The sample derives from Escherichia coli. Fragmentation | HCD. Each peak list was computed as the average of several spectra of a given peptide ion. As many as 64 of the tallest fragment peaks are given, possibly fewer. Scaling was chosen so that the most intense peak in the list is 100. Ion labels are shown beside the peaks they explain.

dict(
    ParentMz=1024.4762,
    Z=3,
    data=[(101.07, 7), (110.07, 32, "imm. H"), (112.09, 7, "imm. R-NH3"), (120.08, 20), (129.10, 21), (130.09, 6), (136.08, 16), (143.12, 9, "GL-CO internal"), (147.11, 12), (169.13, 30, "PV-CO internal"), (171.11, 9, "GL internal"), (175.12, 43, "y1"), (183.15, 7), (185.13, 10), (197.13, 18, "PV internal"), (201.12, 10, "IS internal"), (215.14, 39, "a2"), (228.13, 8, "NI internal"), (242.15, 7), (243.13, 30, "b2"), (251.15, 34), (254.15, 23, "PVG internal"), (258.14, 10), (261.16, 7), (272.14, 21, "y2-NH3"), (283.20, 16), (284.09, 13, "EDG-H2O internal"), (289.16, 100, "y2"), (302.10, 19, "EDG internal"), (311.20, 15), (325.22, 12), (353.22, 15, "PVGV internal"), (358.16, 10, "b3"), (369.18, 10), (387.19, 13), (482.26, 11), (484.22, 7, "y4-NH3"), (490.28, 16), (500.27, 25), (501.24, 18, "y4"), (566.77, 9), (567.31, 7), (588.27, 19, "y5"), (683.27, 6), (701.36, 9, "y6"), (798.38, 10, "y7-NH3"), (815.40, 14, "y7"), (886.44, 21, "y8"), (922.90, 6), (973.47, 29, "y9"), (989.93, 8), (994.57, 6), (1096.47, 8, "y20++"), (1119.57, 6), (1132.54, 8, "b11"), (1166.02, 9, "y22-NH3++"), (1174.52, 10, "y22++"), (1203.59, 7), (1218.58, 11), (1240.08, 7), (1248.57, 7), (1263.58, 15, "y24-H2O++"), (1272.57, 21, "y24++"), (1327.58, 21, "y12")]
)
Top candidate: LEDGLPVGVVDVVEGLDGC[Carbamidomethyl]HSANISPDNR + a potassium ion in place of a proton (+37.956 Da) (site open)
Conf.: high
Organism: Escherichia coli